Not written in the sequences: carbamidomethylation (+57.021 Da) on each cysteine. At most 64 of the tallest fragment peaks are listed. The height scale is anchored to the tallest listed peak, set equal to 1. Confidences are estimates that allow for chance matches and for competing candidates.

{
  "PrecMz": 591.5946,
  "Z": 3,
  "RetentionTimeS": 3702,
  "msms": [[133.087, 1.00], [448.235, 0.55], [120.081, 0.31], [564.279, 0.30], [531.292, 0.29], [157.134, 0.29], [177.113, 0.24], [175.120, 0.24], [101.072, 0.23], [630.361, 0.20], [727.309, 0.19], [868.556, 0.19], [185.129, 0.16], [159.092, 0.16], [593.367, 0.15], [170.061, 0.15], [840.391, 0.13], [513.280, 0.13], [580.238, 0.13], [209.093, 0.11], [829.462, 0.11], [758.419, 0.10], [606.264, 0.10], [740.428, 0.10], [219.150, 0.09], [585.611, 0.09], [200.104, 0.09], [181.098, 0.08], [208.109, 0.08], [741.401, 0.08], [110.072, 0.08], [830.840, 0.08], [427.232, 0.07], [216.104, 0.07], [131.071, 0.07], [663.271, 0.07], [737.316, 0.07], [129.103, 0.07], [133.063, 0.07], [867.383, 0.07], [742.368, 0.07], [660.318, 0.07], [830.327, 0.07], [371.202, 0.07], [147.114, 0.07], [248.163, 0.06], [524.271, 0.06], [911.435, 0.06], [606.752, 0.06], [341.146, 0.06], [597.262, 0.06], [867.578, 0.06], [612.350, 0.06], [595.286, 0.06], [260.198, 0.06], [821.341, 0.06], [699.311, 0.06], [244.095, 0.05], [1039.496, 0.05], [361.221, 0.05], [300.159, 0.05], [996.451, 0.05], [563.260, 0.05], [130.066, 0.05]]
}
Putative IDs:
* IADFDLSNQAPDMAAR with a calcium ion in place of two protons (+37.947 Da); the site is not settled - 40%
Ions assigned:
175.120	y1 +R
448.235	y4 +MAA
563.260	y5 +D
660.318	y6 +P
737.316	y13++
830.327	y15++ +AD
185.129	b2 +IA
300.159	b3 +D
216.104	y4-NH3++
821.341	y15-H2O++
157.134	a2
101.072	imm Q
120.081	imm F

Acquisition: This one is from Arabidopsis thaliana. Conditions of this sample: material: immunoprecipitated protein; extract: immunoprecipitation, tryptic digest. Proteolysis: trypsin. The peptide ions were fragmented by HCD; the mass spectrometer was Q Exactive HF.